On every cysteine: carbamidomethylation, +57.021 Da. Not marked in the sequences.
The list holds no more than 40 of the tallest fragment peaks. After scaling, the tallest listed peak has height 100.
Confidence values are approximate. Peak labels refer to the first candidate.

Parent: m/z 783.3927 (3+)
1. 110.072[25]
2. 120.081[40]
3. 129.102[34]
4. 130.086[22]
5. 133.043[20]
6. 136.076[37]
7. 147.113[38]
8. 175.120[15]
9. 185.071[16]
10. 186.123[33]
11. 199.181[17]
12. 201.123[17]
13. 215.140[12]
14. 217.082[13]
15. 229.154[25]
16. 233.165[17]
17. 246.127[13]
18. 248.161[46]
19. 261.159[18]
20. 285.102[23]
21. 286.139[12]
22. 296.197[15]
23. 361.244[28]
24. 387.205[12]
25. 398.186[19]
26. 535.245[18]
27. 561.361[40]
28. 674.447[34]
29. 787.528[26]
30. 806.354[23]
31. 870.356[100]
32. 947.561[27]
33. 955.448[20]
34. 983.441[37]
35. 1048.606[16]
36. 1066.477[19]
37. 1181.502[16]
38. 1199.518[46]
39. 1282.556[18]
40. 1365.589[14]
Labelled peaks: y1+ +K = 147.11 | y2+ +T = 248.16 | y3+ +I = 361.24 | y5+ +SI = 561.36 | y6+ +I = 674.45 | y7+ +L = 787.53 | y8+ +C = 947.56 | y9+ +T = 1048.61 | b2+ +M(+15.99)H = 285.10 | b3+ +L = 398.19 | b4+ +H = 535.25 | b7+ +YGD = 870.36 | b8+ +L = 983.44 | b10+ +TD = 1199.52 | y1-H2O+ = 129.10 | y1-NH3+ = 130.09 | y4-NH3++ = 229.15 | b7-CH4SO+ = 806.35 | b9-H2O+ = 1066.48 | b10-H2O+ = 1181.50 | b11-H2O+ = 1282.56 | a8+ = 955.45 | IS internal = 201.12 | LT internal = 215.14 | TD internal = 217.08 | GDL internal = 286.14 | CLI internal = 387.21 | immonium H = 110.07 | immonium C(cam) = 133.04 | immonium Y = 136.08
Peptide call: M(+15.99)HLHYGDLTDTTCLISIITK (98%)
Theoretical neutral mass: 2347.1552 Da; Bond coverage: 14 of 19

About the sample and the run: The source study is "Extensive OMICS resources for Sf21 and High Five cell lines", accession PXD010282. Species in the dataset: Spodoptera frugiperda and Trichoplusia ni. Experimental condition: strain: Sf21; material: cells; extract: tryptic peptides, high pH reversed-phase prefractionated; method: MaxQuant Andromeda peak list, HCD FTMS. Proteins were cut into peptides with trypsin. Peaks come from MaxQuant's processed lists, in which most multiply charged fragments are given as 1+.